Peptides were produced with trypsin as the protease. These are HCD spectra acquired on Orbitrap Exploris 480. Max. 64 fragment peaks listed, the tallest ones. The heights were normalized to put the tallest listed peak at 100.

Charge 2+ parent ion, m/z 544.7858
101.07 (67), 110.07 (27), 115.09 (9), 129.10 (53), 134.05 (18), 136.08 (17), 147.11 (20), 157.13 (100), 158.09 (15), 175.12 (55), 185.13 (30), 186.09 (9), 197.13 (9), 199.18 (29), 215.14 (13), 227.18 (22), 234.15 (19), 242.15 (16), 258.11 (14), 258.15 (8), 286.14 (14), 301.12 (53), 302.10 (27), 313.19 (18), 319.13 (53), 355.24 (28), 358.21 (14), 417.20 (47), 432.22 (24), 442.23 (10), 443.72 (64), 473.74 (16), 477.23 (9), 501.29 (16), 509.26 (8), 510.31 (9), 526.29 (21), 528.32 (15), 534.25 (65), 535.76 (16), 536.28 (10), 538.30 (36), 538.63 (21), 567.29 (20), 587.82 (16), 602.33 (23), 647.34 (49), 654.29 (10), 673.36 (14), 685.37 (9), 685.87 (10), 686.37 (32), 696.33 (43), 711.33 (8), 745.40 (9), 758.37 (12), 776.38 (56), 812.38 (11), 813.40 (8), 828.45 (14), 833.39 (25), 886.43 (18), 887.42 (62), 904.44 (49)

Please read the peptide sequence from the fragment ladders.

From precursor m/z 544.7858 and charge 2+, the neutral mass comes to 1087.557 Da.

y-ion ladder, read starting at the C-terminus, from H2O plus a proton (19.018):
y1 147.11: +128.09 = K
y2 234.15: +87.04 = S
y4 477.23: +243.08 = a mass that would fit D + Q, or E + N
y5 534.25: +57.02 = G
y6 647.34: +113.09 = L/I
y7 776.38: +129.04 = E
y8 904.44: +128.06 = Q
From the last y ion to the intact peptide (MH+): 184.12 = a mass that would fit A + L/I

b series from the N-terminal end, starting value H+ (1.007):
b2 185.13: +184.12 = a mass that would fit A + L/I
b3 313.19: +128.06 = Q
b4 442.23: +129.04 = E

The steps fix (184.12 Da)QELG(243.08 Da)SK, where a mass stands for residues that they leave open. Read L as L or I.

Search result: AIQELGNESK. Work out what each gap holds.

184.12: AI, 184.121 by calculation
243.08: NE, 243.086 by calculation
The whole peptide comes to 1087.551 Da, against 1087.557 measured.

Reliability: confident, 99%
Annotated peaks: y1 +K = 147.11, y2 +S = 234.15, y4 +NE = 477.23, y5 +G = 534.25, y6 +L = 647.34, y7 +E = 776.38, y8 +Q = 904.44, b2 +AI = 185.13, b3 +Q = 313.19, b4 +E = 442.23, y1-H2O = 129.10, y7-H2O = 758.37, y8-H2O = 886.43, y8-NH3 = 887.42, y8-H2O^2 = 443.72, a2 = 157.13, internal GNE = 301.12, immonium Q = 101.07